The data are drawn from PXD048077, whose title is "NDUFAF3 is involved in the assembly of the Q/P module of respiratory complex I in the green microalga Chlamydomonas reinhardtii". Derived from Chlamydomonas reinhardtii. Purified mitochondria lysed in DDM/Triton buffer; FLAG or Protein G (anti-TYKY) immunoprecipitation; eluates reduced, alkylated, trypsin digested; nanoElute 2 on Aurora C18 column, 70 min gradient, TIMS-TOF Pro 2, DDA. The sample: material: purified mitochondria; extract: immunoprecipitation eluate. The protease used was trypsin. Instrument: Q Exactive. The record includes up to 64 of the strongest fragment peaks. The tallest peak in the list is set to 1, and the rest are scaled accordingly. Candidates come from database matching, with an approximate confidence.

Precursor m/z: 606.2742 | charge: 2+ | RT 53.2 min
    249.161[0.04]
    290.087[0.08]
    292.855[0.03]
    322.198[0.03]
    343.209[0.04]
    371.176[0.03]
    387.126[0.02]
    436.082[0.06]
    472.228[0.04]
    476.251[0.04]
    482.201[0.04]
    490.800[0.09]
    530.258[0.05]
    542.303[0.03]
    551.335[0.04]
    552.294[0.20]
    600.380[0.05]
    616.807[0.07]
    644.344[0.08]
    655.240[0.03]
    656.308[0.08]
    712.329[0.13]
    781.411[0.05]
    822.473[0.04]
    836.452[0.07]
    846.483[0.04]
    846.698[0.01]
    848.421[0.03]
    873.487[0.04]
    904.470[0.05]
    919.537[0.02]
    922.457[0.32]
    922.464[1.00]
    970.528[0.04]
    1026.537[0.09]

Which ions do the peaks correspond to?
  552.294 y4
  712.329 y5 +C[Carbamidomethyl]
  922.464 y7 +PI
  387.126 b3 +EC[Carbamidomethyl]P
  482.201 b4-H2O
  371.176 int. C[Carbamidomethyl]PI

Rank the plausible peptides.
EC[Carbamidomethyl]PIC[Carbamidomethyl]VMFR (secure)

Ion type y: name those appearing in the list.
y4, y5 and y7.

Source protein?
GCK domain-containing protein (CHLRE_03g144827v5, A0A2K3DV93), residues 43 to 51.

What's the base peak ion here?
mz=922.464; ion=y7; description=the last 7 residues (PICVMFR), charge 1+